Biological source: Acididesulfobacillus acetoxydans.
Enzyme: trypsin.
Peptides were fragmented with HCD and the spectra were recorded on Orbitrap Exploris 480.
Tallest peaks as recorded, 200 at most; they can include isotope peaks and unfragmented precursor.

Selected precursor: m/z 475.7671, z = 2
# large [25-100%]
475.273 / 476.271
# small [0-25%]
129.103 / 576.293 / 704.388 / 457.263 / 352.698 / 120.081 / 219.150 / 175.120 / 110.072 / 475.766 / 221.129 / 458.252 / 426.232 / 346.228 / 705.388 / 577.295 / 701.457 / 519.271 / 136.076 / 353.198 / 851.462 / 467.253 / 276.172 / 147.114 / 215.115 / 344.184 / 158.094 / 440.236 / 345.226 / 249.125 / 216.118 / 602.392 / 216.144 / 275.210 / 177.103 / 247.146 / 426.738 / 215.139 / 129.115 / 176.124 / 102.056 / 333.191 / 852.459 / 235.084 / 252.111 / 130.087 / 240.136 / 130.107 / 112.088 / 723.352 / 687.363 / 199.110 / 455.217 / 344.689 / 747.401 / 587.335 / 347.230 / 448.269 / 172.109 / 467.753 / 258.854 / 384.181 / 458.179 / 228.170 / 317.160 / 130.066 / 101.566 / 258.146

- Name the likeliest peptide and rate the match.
  VFKGWSAR
Reliability: confident
Could also be: -

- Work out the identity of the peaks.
  112.09 immonium R-17, 120.08 immonium F, 129.12 immonium R, 158.09 y1-17, 175.12 y1, 176.12 y1 13C, 219.15 a2, 247.15 b2, 276.17 int(FK), 333.19 y3, 344.18 b6-18^2, 344.69 b6-18^2 13C, 352.70 y6^2, 353.20 y6^2 13C, 426.23 y7^2, 426.74 y7^2 13C, 467.25 prec-17^2, 467.75 prec-17^2 13C, 475.77 prec^2, 519.27 y4, 576.29 y5, 577.30 y5 13C, 687.36 b6-18, 704.39 y6, 705.39 y6 13C, 851.46 y7, 852.46 y7 13C

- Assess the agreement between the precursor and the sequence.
  Since the calculated m/z is 475.7640, the error works out to +6.6 ppm.

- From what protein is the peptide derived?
  Transposase IS200 like (DEACI_0926, A0A8S0WM01), residues 80 to 87.

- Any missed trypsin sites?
  The number of missed sites is 1: after K3.